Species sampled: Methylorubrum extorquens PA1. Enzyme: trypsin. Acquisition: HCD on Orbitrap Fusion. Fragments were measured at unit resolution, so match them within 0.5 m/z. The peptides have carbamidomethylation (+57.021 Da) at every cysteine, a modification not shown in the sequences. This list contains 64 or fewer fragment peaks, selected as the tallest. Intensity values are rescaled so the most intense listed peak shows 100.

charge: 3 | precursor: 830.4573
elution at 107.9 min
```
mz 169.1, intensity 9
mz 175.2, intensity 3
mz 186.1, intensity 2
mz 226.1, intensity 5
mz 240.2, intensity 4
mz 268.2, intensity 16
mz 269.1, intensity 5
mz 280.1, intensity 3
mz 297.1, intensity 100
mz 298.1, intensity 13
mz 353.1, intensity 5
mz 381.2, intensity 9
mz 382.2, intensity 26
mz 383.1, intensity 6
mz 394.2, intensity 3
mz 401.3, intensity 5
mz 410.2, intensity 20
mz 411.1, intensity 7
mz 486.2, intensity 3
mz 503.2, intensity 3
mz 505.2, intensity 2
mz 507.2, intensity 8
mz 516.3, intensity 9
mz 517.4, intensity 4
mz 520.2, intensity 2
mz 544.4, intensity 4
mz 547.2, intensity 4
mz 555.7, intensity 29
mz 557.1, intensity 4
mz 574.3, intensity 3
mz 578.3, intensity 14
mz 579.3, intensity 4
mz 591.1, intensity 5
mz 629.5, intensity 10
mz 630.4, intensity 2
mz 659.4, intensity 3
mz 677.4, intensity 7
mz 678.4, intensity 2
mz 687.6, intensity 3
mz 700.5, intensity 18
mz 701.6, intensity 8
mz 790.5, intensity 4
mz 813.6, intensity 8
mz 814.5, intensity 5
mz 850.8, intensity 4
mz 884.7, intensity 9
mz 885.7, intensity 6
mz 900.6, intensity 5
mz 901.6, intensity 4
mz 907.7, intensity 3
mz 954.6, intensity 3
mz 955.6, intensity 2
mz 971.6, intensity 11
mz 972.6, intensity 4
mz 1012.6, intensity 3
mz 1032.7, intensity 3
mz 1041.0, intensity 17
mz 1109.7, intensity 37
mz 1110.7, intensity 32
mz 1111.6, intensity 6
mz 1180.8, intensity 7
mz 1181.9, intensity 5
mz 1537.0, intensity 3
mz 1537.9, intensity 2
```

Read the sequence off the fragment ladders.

The neutral mass of the precursor (m/z 830.4573, 3+) is 2488.350 Da.

Series: y; read from: C-terminus; start: water plus a proton (19.018):
y1 175.2: +156.2 = R
y3 401.3: +226.1 = maybe E + P, or L/I + L/I; order not shown
y4 516.3: +115.0 = D
y5 629.5: +113.2 = L/I
y6 700.5: +71.0 = A
y7 813.6: +113.1 = L/I
y8 884.7: +71.1 = A
y9 1012.6: +127.9 = K/Q
y10 1109.7: +97.1 = P
y 1537.0: +427.3 = a gap, left open
Subtract the last y ion from the whole peptide (MH+): 952.4 = a gap, left open

The b series is read from the N-terminus and starts from a proton (1.007):
b2 169.1: +168.1 = maybe A + P; order not shown
b3 297.1: +128.0 = K/Q
b4 410.2: +113.1 = L/I
b5 507.2: +97.0 = P
b6 578.3: +71.1 = A
b7 677.4: +99.1 = V
b8 790.5: +113.1 = L/I

Across the two ladders, b 790.5 to the complement of y 1537.0: 162.9 = Y

Putting the steps together: [168.1 Da](K/Q)LPAVLY[427.3 Da]P(K/Q)ALALD[226.1 Da]R. This is not a full sequence. Read L as L or I.

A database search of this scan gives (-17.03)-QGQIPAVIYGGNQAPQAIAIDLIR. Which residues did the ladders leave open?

The gap of 168.1 is (-17.03)-QG, calculated 168.053.
The gap of 427.3 is GGNQA, calculated 427.182.
The gap of 226.1 is LI, calculated 226.168.
Its calculated mass is 2488.344 Da, and the precursor gives 2488.350.

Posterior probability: 0.99
Marked peaks:
297.1	b3
1109.7	y10
1110.7	y10 iso1
555.7	y10^2+
382.2	a4
410.2	b4
700.5	y6
1041.0	y20^2+
578.3	b6
629.5	y5
516.3	y4
884.7	y8
169.1	b2
701.6	y6 iso1
813.6	y7
507.2	b5
411.1	b4 iso1
677.4	b7
885.7	y8 iso1
401.3	y3
814.5	y7 iso1
579.3	b6 iso1
790.5	b8
517.4	y4 iso1
175.2	y1
1012.6	y9
659.4	b7-H2O
280.1	b3-NH3
1537.0	y15
678.4	b7 iso1
630.4	y5 iso1
1537.9	y15 iso1